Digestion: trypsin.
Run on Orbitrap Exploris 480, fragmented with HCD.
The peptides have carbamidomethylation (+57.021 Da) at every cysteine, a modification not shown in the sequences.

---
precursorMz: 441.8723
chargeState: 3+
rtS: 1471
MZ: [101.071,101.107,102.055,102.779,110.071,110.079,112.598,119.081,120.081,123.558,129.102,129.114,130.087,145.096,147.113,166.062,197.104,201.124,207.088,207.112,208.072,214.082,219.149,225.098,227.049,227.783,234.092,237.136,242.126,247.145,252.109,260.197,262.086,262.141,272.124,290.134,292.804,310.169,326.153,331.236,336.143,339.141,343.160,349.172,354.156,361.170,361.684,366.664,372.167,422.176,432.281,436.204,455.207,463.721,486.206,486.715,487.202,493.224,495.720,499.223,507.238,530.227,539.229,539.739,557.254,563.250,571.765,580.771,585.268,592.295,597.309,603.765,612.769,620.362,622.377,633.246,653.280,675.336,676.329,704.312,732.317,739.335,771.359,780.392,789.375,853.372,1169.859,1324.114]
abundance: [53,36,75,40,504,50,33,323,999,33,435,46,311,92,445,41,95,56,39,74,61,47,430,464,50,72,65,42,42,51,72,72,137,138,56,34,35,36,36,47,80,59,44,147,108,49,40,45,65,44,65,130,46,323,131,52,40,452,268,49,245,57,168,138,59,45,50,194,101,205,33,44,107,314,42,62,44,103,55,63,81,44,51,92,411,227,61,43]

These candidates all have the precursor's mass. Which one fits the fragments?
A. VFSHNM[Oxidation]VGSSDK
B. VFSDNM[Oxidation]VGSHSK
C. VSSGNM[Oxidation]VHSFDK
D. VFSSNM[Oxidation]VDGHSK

A

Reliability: firm, 99%
Fragment ions:
m/z 101.11: K immonium
m/z 110.07: H immonium
m/z 120.08: F immonium
m/z 129.10: y1-H2O
m/z 130.09: y1-NH3
m/z 147.11: y1
m/z 197.10: int(SH-CO)
m/z 207.09: int(SH-H2O)
m/z 219.15: a2
m/z 225.10: int(SH)
m/z 234.09: int(NM[Oxidation]-CO)
m/z 247.15: b2
m/z 252.11: int(HN)
m/z 262.09: int(NM[Oxidation])
m/z 262.14: y2
m/z 339.14: int(SHN)
m/z 349.17: y3
m/z 354.16: int(FSH-H2O)
m/z 366.66: b6 2+
m/z 372.17: int(FSH)
m/z 436.20: y4
m/z 463.72: y9-CH4SO 2+
m/z 486.72: y9-H2O 2+
m/z 487.20: y9-NH3 2+
m/z 493.22: y5
m/z 495.72: y9 2+
m/z 507.24: y10-CH4SO 2+
m/z 530.23: y10-H2O 2+
m/z 539.23: y10 2+
m/z 580.77: y11-CH4SO 2+
m/z 585.27: b5
m/z 592.30: y6
m/z 603.77: y11-H2O 2+
m/z 612.77: y11 2+
m/z 675.34: y7-CH4SO
m/z 732.32: b6
m/z 739.34: y7
m/z 789.38: y8-CH4SO
m/z 853.37: y8